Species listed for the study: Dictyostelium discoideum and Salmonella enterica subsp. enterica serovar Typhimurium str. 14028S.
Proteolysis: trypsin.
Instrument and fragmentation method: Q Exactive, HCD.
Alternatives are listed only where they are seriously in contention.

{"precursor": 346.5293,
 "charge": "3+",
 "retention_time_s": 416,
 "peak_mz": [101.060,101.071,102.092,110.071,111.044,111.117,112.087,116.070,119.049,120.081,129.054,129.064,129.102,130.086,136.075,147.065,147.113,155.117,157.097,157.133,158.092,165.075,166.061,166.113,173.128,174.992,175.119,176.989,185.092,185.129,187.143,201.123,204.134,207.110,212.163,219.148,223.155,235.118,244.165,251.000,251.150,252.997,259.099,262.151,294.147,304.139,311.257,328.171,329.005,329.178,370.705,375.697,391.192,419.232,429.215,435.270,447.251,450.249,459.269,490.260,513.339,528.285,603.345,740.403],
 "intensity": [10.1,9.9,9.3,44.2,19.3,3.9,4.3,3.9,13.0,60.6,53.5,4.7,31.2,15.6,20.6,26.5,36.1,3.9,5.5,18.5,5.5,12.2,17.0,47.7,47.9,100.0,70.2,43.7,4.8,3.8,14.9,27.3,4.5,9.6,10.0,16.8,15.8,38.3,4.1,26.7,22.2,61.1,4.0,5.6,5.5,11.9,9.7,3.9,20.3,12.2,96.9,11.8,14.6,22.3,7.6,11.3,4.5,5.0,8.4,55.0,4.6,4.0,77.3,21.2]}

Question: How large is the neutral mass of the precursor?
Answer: 1036.566 Da, found by subtracting 1.00728 from the m/z and multiplying the difference by 3.

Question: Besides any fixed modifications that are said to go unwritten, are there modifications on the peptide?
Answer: Modifications to report: none.

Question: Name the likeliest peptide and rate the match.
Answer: LSPHLVTDR
Estimated confidence: 0.99

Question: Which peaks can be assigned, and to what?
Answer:
immonium H: 110.071
immonium R-NH3: 112.087
y1-NH3: 158.092
a2: 173.128
y1: 175.119
b2: 201.123
y6^2: 370.705
y3: 391.192
y7^2: 419.232
y4: 490.260
y5: 603.345
y6: 740.403

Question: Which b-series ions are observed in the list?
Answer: b2.

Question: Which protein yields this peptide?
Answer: Uncharacterized protein (DDB_G0288947, Q54I73, Dictyostelium discoideum), residues 276 to 284.

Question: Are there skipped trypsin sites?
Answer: There are none.